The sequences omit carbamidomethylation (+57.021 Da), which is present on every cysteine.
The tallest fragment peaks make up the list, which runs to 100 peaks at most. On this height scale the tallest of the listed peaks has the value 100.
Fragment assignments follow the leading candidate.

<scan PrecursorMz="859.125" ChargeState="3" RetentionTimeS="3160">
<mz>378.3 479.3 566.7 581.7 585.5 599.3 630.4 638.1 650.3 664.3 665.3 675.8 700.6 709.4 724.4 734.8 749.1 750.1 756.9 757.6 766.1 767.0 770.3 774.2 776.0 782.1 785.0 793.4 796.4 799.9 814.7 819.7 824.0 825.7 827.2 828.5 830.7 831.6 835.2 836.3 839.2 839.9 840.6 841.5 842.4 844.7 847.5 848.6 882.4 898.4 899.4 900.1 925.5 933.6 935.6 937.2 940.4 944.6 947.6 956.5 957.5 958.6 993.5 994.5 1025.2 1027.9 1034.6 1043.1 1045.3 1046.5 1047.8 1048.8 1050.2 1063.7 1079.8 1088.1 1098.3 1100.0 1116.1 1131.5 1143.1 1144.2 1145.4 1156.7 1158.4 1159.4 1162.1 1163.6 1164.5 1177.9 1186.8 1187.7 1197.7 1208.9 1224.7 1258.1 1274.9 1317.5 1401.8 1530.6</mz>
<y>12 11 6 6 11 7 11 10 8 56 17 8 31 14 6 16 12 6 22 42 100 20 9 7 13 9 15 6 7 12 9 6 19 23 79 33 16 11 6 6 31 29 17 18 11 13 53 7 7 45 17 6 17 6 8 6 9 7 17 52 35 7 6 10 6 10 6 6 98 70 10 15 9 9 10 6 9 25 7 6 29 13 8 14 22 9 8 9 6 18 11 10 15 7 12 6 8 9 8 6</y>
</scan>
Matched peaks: {"664.3": "y7", "827.2": "y8", "898.4": "y9", "1045.3": "y10", "1158.4": "y11", "825.7": "y16^2", "796.4": "b7", "925.5": "b8", "709.4": "b13^2", "766.1": "b14^2", "839.2": "b15^2", "956.5": "b17^2", "1048.8": "b19^2", "1100.0": "b20^2", "1143.1": "b21^2", "1186.8": "b22^2", "630.4": "y12^2 or b11^2", "899.4": "y9 isotope", "1046.5": "y10 isotope", "1159.4": "y11 isotope"}
What it could be:
1. KIVKDVLEGYNGTIFAYGQTSSGK	99%
Formula: C116H183N29O37 | Matched intensity: 44% | Backbone bonds with an ion: 11 of 23 | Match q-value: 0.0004 | Source protein: Kinesin-1 heavy chain (KIF5B, P33176) | Position in protein: 68-91 | Organism: Homo sapiens | Order taken from the database: K1-L7, G9-T13, G18-Q19, G23-K24

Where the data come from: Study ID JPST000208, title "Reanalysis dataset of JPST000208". Taxonomy: Homo sapiens. Recorded for this sample: material: cultured cells; health: colorectal cancer; mixed cell lines: SW480 (non-metastatic) and SW620 (metastatic). The proteins had been digested by trypsin. Instrument: LTQ Orbitrap Velos. MS2 resolution: low (0.5 m/z tolerance).